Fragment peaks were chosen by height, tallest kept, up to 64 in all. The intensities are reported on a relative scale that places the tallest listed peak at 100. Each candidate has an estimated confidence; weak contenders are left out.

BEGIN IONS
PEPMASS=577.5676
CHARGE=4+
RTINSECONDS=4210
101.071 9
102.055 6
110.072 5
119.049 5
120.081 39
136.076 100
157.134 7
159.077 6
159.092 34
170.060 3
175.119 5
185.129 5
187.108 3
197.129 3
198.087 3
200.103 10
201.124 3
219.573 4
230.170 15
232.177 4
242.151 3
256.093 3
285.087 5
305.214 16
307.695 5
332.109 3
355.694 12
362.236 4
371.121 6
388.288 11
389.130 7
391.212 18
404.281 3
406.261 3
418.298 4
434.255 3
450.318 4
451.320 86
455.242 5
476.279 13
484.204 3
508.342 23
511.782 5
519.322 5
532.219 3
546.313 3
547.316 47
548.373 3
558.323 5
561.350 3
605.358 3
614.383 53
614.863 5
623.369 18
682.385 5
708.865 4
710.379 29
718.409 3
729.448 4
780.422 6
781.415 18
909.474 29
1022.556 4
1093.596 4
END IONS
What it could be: {"[TMTpro]-GNAYAQIAIGTDDVYK[TMTpro]": "99%"}
Calculated mass: 2306.2404 Da
Matched intensity: 61%
Cleavages seen: 10 of 15
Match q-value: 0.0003
Measured neutral mass: 2306.241 Da
Residues whose order the peaks leave open: I9-V14
Peak assignments:
101.07: Q immonium
136.08: Y immonium
157.13: internal IA-CO
159.08: internal GT
185.13: internal IA
200.10: internal AQ
242.15: internal QI
305.21: cleaved tag
307.70: y2++
332.11: internal TDD
362.24: b1
389.13: internal GTDD
451.32: y1
476.28: b2
519.32: a3
547.32: b3
614.38: y2
682.39: a4
710.38: b4
781.42: b5
909.47: b6
1022.56: b7
1093.60: b8

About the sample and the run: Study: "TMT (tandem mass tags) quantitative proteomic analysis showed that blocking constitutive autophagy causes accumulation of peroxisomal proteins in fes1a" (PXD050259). The sample was sourced from Arabidopsis thaliana. Sample conditions: material: seedlings; medium: MS solid medium. Proteolysis was carried out with trypsin. The fragmentation method was HCD, and the measurements were made on Q Exactive HF.